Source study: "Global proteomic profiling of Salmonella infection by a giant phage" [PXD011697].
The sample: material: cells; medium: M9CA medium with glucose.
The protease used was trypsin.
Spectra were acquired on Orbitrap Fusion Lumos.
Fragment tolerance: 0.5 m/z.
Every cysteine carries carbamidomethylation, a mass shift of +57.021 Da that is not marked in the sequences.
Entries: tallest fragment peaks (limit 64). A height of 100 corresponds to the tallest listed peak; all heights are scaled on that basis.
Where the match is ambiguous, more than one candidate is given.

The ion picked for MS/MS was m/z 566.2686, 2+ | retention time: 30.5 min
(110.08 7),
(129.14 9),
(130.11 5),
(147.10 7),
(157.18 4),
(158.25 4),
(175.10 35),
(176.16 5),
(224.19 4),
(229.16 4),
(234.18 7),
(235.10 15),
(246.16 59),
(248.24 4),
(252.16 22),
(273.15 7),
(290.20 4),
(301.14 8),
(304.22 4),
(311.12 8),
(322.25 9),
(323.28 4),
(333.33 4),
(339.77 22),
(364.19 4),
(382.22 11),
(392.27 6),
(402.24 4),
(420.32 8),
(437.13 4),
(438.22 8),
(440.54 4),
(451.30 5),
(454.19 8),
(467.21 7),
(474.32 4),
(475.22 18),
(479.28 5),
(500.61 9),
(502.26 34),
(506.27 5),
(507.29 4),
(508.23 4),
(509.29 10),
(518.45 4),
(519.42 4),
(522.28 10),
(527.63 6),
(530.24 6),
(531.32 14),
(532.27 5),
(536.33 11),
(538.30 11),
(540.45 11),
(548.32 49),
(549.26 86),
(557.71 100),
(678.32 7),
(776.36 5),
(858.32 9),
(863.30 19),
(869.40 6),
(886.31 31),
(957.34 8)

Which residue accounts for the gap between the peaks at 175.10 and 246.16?
The gap comes to 71.06. The residue that fits is alanine (A), residue mass 71.04.

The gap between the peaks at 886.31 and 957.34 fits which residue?
It works out to 71.03, which fits alanine (A) (residue mass 71.04).

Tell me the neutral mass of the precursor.
1130.523 Da, the result of (m/z minus 1.00728) times 2.

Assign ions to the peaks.
y1 = 175.10 | y2 = 246.16 | y4 = 522.28 | y5 = 678.32 | y5(2+) = 339.77 | y8(2+) = 509.29 | b2 = 252.16 | b4 = 454.19 | b7 = 886.31 | b8 = 957.34 | y1-18 = 157.18 | y2-17 = 229.16 | y6-17 = 776.36 | y7-17 = 863.30 | b2-18 = 234.18 | b2-17 = 235.10 | b3-17 = 322.25 | b4-17 = 437.13 | b7-17 = 869.40 | a2 = 224.19 | a3 = 311.12 | prec-18(2+) = 557.71 | Imm-H = 110.08

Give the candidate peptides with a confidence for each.
NHSDRFEAR
Certainty: 0.99